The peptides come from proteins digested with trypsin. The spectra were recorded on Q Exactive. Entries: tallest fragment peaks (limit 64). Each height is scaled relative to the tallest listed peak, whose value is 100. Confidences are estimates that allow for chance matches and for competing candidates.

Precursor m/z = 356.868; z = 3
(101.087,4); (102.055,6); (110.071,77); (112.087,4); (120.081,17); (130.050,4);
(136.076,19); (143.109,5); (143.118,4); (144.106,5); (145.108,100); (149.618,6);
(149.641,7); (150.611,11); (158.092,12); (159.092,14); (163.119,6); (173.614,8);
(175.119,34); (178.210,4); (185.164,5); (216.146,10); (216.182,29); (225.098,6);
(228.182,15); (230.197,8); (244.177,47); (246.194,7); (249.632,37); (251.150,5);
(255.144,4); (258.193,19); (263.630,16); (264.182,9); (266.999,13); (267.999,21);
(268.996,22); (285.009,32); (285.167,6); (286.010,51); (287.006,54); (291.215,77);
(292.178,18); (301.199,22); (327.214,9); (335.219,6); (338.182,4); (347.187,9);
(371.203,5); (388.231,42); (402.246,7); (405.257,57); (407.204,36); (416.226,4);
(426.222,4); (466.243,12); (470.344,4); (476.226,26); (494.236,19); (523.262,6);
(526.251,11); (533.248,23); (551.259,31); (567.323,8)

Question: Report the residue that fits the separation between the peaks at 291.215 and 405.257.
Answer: The residue matching the gap of 114.042 is asparagine (N), residue mass 114.043.

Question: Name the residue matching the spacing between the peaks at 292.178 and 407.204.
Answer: The gap is 115.026, which matches aspartate (D), residue mass 115.027.

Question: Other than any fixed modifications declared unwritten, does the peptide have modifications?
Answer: Yes, it bears an iTRAQ 4-plex tag on the N-terminus and an iTRAQ 4-plex tag on K7.

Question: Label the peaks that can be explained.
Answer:
ion	m/z
y1 +K(+144.10)	291.215
y2 +N	405.257
b1 +(+144.10)-F	292.178
b2 +D	407.204
b3 +S	494.236
b4 +G	551.259
y2-17	388.231
b3-18	476.226
b4-18	533.248
a1	264.182
a3	466.243
a4	523.262
Imm-F	120.081
intact tag	145.108

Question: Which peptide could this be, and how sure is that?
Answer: (+144.10)-FDSGLNK(+144.10)
Probability: 98%

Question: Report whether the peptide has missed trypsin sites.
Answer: Zero missed sites.

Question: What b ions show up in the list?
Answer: b1, b2, b3 and b4.

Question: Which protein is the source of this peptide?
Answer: Sodium/potassium-transporting ATPase subunit beta-3 (Atp1b3, P97370), residues 236 to 242.

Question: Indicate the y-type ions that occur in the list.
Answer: y1 and y2.